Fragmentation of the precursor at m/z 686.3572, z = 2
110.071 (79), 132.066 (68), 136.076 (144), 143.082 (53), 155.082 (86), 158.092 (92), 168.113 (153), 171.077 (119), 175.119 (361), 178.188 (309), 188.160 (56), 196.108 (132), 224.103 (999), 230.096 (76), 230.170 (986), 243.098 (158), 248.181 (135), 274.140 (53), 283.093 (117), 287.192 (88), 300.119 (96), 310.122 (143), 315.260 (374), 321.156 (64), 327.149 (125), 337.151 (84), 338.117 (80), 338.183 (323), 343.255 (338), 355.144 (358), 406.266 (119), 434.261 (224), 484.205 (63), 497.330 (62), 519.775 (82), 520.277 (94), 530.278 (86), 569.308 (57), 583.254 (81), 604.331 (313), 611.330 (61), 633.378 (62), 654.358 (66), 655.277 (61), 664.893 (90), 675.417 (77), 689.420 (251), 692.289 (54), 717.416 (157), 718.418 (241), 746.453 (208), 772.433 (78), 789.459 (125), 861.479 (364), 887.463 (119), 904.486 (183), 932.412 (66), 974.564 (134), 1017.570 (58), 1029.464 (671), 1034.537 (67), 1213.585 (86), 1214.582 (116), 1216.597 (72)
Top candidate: [TMT6plex]-LPGYSSAEYR, 98%
Mods: a TMT 6/10/11-plex tag on the N-terminus; Chemical formula: C59[13C]4H95N14[15N]O19; Calculated monoisotopic mass: 1370.7033 Da; Matched intensity: 33%; Backbone bonds with an ion: 5 of 9; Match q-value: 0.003; Order taken from the database: Y4-E8
Peak annotations:
  175.119 y1
  338.183 y2
  932.412 y8
  1029.464 y9
  343.255 b1
  497.330 b3
  1034.537 b8
  158.092 y1-NH3
  321.156 y2-NH3
  315.260 a1
  136.076 Y immonium
  230.170 cleaved tag

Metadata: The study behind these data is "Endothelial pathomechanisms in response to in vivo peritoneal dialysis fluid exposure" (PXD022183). Material from Homo sapiens was analysed. Micro-dissected arteriolar rings lysed in urea/thiourea/CHAPS buffer, FASP tryptic digestion, TMT 10-plex labelling, pooled, high-pH reverse-phase offline fractionation, low-pH nano-LC-MS/MS with data-dependent top-15 HCD on Orbitrap. The digest was prepared with trypsin. Instrument used: Q Exactive. Fragmentation used: HCD.